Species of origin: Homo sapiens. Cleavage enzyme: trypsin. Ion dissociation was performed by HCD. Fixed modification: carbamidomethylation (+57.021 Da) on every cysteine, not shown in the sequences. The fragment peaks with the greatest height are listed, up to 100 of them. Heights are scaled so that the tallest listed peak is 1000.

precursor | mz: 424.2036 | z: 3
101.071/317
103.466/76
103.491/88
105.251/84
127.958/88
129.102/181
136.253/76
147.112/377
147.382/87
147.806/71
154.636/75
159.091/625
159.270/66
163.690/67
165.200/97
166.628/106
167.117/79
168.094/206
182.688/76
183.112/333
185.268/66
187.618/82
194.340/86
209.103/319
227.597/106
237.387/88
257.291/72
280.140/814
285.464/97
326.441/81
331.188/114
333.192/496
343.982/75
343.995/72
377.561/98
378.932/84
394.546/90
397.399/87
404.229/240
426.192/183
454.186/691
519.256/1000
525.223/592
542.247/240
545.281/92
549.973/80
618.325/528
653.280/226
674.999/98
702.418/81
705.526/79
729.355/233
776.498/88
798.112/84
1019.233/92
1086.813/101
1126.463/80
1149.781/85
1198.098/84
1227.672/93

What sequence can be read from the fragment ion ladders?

The precursor, m/z 424.2036 with charge state 3+, has neutral mass 1269.589 Da.

y ions read from the C-terminal end; the starting point is water plus a proton (19.018):
y1 147.112: +128.094 = K
y2 333.192: +186.080 = W
y3 404.229: +71.037 = A
y4 519.256: +115.027 = D
y5 618.325: +99.069 = V
Subtract the last y ion from the whole peptide (MH+): 652.27 = a stretch that the mass alone does not identify

In the b series, reading runs from the N-terminus and begins at a proton (1.007):
b? 454.186: +453.179 = a stretch that the mass alone does not identify
b? 525.223: +71.037 = A
b? 653.280: +128.057 = Q

From these steps alone: [453.179 Da]AQVDAWK.

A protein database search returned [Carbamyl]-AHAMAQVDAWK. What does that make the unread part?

453.179 Da is [Carbamyl]-AHAM, whose residues add up to 453.179.
The peptide's calculated mass is 1269.592 Da.

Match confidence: 99%
Assigned peaks:
m/z 519.256: y4
m/z 454.186: b4
m/z 159.091: immonium W
m/z 525.223: b5
m/z 618.325: y5
m/z 333.192: y2
m/z 147.112: y1
m/z 209.103: HA internal
m/z 101.071: immonium Q
m/z 404.229: y3
m/z 729.355: y6-NH3
m/z 653.280: b6
m/z 426.192: a4
m/z 129.102: y1-H2O
m/z 227.597: b4 2+